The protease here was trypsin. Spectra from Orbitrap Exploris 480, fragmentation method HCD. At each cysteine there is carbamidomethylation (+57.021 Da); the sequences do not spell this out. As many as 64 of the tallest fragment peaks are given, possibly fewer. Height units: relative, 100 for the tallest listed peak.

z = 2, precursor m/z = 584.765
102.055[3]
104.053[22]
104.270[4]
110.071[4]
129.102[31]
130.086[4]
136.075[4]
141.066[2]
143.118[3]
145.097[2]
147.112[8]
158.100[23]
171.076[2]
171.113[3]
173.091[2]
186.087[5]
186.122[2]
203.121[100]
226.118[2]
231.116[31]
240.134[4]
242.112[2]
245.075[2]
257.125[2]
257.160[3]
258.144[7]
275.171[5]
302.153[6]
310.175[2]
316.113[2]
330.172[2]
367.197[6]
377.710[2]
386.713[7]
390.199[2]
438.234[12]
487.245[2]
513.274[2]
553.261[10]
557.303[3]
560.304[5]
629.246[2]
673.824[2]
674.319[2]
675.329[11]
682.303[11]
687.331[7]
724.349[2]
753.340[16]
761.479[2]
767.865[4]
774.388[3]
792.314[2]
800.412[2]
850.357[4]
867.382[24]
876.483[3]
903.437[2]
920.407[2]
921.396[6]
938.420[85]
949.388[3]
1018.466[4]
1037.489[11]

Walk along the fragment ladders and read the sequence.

Charge 2+ and m/z 584.765 put the neutral mass of the precursor at 1167.515 Da.

y series, C-terminal residue first, counted from water plus a proton (19.018):
y1 147.112: +128.094 = K
y2 310.175: +163.063 = Y
y3 367.197: +57.022 = G
y4 438.234: +71.037 = A
y5 553.261: +115.027 = D
y6 682.303: +129.042 = E
y7 753.340: +71.037 = A
y8 867.382: +114.042 = N
y9 938.420: +71.038 = A
y10 1037.489: +99.069 = V
Going from the last y ion to the whole peptide (MH+): 131.03 = M

b ladder from the N-terminus, baseline proton = 1.007:
b2 231.116: +230.109 = possibly E + T, or M + V
b3 302.153: +71.037 = A

Answer: the peptide is MVANAEDAGYK, with calculated mass 1167.523 Da.

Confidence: good
Fragment annotation:
y1 147.112
y2 310.175
y3 367.197
y4 438.234
y5 553.261
y6 682.303
y7 753.340
y8 867.382
y9 938.420
y10 1037.489
b2 231.116
b3 302.153
y1-H2O 129.102
y1-NH3 130.086
y8-NH3 850.357
y9-H2O 920.407
y9-NH3 921.396
a2 203.121
int(VA-CO) 143.118
int(VA) 171.113
int(AN) 186.087
int(ED) 245.075
int(ANA) 257.125
int(AED) 316.113
immonium E 102.055
immonium M 104.053
immonium Y 136.075